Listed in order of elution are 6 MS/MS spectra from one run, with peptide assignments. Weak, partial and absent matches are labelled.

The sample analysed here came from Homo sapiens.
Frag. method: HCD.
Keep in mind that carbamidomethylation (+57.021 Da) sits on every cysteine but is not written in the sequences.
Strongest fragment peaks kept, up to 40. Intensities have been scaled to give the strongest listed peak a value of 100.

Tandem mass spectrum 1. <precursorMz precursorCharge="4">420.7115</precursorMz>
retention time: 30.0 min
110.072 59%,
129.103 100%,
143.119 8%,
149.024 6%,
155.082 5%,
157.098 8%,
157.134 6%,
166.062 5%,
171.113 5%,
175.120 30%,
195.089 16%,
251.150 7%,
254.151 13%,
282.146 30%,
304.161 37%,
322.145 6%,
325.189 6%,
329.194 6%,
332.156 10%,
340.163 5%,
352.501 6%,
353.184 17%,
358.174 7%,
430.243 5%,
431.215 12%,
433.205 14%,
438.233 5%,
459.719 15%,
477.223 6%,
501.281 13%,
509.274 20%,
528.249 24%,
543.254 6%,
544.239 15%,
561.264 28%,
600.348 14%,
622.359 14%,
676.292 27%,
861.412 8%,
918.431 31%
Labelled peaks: 175.12: y1 | 304.16: y2 | 433.21: y3 | 561.26: y4 | 676.29: y5 | 861.41: y7 | 918.43: y8 | 459.72: y8++ | 528.25: y9++ | 352.50: y9+++ | 353.18: y13++++ | 543.25: y4-H2O | 544.24: y4-NH3 | 143.12: AV-CO internal | 171.11: AV internal | 195.09: HG internal | 251.15: IH internal | 358.17: GGKD internal | 110.07: immonium H
First choice: [Acetyl]-VEAVAIHGGKDQEER
How sure: probable

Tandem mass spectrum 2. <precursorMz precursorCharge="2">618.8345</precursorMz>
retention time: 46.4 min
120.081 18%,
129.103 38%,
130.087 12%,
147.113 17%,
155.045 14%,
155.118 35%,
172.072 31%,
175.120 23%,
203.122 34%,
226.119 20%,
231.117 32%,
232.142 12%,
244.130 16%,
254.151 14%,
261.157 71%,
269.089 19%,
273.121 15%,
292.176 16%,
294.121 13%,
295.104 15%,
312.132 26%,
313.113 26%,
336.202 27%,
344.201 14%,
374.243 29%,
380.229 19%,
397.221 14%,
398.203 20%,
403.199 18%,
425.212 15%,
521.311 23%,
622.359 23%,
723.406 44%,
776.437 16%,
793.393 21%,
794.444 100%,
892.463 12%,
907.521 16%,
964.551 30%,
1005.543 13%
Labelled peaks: 147.11: y1 | 261.16: y2 | 374.24: y3 | 521.31: y4 | 622.36: y5 | 723.41: y6 | 794.44: y7 | 907.52: y8 | 964.55: y9 | 172.07: b2 | 273.12: b3 | 129.10: y1-H2O | 130.09: y1-NH3 | 244.13: y2-NH3 | 776.44: y7-H2O | 155.05: b2-NH3 | 312.13: b4-H2O | 313.11: b4-NH3 | 425.21: b5-H2O | 120.08: immonium F
First choice: GNTGIATTFINK
How sure: confident

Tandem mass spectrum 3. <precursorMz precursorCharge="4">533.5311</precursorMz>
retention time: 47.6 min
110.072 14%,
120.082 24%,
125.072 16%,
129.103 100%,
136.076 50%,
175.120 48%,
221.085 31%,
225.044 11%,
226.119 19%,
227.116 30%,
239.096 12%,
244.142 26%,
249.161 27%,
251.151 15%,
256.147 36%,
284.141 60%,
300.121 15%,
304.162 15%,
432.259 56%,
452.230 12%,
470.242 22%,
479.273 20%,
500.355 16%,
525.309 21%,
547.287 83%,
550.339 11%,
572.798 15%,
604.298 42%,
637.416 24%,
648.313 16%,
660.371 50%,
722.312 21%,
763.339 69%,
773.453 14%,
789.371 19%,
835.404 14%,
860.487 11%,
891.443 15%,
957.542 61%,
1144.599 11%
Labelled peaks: 175.12: y1 | 304.16: y2 | 432.26: y3 | 547.29: y4 | 660.37: y5 | 773.45: y6 | 860.49: y7 | 957.54: y8 | 479.27: y8++ | 244.14: b2 | 648.31: b6 | 763.34: b7 | 891.44: b8 | 227.12: b2-NH3 | 256.15: PW-CO internal | 284.14: PW internal | 136.08: immonium Y
First choice: SRPYGSDKPWPSLLDKER
How sure: confident

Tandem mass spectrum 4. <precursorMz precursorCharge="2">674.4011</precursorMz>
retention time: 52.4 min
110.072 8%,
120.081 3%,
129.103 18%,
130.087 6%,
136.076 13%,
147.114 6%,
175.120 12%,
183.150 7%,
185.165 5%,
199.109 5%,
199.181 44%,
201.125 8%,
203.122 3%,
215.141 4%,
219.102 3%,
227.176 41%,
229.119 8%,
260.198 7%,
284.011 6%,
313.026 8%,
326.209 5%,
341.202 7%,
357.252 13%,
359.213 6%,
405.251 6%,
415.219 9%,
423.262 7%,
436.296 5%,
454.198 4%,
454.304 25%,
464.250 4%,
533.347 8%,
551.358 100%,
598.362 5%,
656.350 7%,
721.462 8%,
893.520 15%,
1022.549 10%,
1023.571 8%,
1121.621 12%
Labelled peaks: 147.11: y1 | 260.20: y2 | 357.25: y3 | 454.30: y4 | 551.36: y5 | 721.46: y7 | 893.52: y9 | 1022.55: y10 | 1121.62: y11 | 227.18: b2 | 129.10: y1-H2O | 130.09: y1-NH3 | 436.30: y4-H2O | 199.18: a2 | 201.13: VE-CO internal | 229.12: VE internal | 405.25: IPPP internal
First choice: ILVEGDGIPPPIK
How sure: confident

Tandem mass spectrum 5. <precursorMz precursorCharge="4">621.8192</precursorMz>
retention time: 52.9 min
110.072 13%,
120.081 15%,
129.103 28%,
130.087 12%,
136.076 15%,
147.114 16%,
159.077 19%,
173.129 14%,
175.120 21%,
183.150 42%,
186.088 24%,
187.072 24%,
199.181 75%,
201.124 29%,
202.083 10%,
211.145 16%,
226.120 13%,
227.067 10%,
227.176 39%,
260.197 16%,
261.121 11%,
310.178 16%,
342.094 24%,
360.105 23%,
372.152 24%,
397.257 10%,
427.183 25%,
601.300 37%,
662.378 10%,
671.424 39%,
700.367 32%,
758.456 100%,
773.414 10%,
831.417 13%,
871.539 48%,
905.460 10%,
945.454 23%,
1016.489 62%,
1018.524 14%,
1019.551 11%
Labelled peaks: 147.11: y1 | 260.20: y2 | 397.26: y3 | 662.38: y5 | 905.46: y7 | 360.11: b3 | 129.10: y1-H2O | 130.09: y1-NH3 | 773.41: y6-NH3 | 227.07: b2-H2O | 342.09: b3-H2O | 110.07: immonium H
First choice: EDDIPLGPQSNVSLLDQHQHLK with an M+1 precursor
How sure: likely
Other contenders: EDDIPLGPQSN[Deamidated]VSLLDQHQHLK - unlikely; EDDIPLGPQ[Deamidated]SNVSLLDQHQHLK - unlikely

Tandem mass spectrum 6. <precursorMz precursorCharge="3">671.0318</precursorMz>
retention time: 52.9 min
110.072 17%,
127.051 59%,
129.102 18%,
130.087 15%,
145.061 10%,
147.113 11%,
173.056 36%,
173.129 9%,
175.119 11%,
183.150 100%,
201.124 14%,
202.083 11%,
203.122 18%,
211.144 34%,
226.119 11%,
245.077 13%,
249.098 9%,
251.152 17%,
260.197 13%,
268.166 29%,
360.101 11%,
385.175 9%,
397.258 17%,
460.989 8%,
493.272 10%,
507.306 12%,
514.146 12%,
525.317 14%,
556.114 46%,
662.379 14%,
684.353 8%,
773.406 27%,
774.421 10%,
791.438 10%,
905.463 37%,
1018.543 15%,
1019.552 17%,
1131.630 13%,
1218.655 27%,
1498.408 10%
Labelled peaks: 147.11: y1 | 260.20: y2 | 397.26: y3 | 525.32: y4 | 662.38: y5 | 905.46: y7 | 1018.54: y8 | 1131.63: y9 | 1218.66: y10 | 211.14: b2 | 268.17: b3 | 493.27: b5 | 129.10: y1-H2O | 130.09: y1-NH3 | 507.31: y4-H2O | 773.41: y6-NH3 | 183.15: a2 | 173.13: SL-CO internal | 201.12: SL internal | 202.08: SN internal | 226.12: PQ internal | 251.15: HL internal | 110.07: immonium H | 1019.55: y8 13C
First choice: PLGPQSNVSLLDQHQHLK
How sure: confident